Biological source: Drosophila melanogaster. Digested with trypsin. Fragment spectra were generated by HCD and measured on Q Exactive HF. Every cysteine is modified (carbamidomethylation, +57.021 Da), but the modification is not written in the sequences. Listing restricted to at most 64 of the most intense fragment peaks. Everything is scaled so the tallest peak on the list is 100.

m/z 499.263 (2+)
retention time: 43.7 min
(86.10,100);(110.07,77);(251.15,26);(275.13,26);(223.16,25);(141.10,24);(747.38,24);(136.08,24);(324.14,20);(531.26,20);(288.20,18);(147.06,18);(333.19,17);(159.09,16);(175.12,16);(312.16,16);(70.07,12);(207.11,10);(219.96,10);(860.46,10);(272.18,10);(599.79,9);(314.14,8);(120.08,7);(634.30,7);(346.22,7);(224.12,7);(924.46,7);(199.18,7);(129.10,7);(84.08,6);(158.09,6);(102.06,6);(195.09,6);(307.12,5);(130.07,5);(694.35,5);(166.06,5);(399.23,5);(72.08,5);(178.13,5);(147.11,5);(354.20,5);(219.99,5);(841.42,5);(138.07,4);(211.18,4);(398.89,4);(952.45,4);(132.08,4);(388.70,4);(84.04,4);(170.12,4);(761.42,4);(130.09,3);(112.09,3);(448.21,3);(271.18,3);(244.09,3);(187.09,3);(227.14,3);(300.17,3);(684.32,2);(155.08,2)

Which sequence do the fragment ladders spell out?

Precursor record: m/z 499.263 | charge 2+ | neutral mass 996.511 Da.

We read the y series from the C-terminus, starting from water plus a proton (19.018):
y1 175.12: +156.10 = R
y3 333.19: +158.07 = perhaps A + S, or G + T (order unknown)
y4 448.21: +115.02 = D
y5 634.30: +186.09 = W
y6 747.38: +113.08 = L/I
y7 860.46: +113.08 = L/I
Subtracting the last y ion from MH+: 137.06 = H

Reading, N- to C-terminus: HLLWD[158.07 Da]R (unresolved stretches are given as masses). I and L are not distinguished.

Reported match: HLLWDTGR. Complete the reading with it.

TG accounts for the 158.07 gap (calc. 158.069).
Peptide mass: 996.514 Da (calculated).

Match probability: 0.99
Peaks accounted for: [(86.10, "imm(L/I)"), (110.07, "imm(H)"), (251.15, "b2"), (223.16, "a2"), (747.38, "y6"), (333.19, "y3"), (159.09, "imm(W)"), (175.12, "y1"), (860.46, "y7"), (272.18, "internal LW-CO"), (634.30, "y5"), (346.22, "b3-H2O"), (158.09, "y1-NH3"), (112.09, "imm(R-NH3)"), (448.21, "y4"), (300.17, "internal LW")]